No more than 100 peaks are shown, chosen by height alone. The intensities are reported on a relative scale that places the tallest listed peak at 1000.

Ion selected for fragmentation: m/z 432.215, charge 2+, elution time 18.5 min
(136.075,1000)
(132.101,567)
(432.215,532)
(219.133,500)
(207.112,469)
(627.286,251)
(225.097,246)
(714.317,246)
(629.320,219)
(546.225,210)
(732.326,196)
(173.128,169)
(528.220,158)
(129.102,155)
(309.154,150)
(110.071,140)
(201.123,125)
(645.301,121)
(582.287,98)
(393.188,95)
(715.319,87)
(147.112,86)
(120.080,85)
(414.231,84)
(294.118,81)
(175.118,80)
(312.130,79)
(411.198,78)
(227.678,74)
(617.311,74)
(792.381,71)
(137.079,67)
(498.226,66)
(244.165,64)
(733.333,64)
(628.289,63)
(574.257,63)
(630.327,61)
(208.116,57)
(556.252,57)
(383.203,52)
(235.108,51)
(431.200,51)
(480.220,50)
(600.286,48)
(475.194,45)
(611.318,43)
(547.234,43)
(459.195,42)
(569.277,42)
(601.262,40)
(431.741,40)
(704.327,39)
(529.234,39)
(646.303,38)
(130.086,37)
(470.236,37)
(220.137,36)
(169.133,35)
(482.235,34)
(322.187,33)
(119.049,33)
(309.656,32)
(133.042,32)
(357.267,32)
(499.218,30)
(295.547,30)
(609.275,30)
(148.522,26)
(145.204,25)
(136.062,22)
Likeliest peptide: AYSHSVSL - 99%
Elemental formula: C38H58N10O13
Calculated monoisotopic mass: 862.4185 Da
Matched intensity: 73%
Cleavages seen: 6 of 7
From protein: IgGFc-binding protein (FCGBP, Q9Y6R7)
Residues: 535-542
Species: Homo sapiens
Neutral mass: 862.415 Da
Order taken from the database: S3-H4
Peak identities: 110.071 (imm. H), 132.101 (y1), 136.075 (imm. Y), 137.079 (imm. Y isotope), 201.123 (y2-H2O), 207.112 (a2), 208.116 (a2 isotope), 219.133 (y2), 220.137 (y2 isotope), 225.097 (int SH), 235.108 (b2), 294.118 (int SHS-H2O), 312.130 (int SHS), 411.198 (int SHSV), 431.200 (a4), 432.215 (prec²⁺), 459.195 (b4), 528.220 (b5-H2O), 546.225 (b5), 611.318 (y6-H2O), 627.286 (b6-H2O), 628.289 (b6-H2O isotope), 629.320 (y6), 630.327 (y6 isotope), 645.301 (b6), 646.303 (b6 isotope), 704.327 (a7), 714.317 (b7-H2O), 715.319 (b7-H2O isotope), 732.326 (b7), 733.333 (b7 isotope), 792.381 (y7)

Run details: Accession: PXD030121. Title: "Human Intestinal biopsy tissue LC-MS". Origin (species): Homo sapiens. The sample: material: colon biopsy tissue; clinical group: severe ulcerative colitis; treatment: none (no infliximab history). The peptides result from digestion with trypsin. The spectra come from Orbitrap Exploris 480, and fragmentation was by HCD.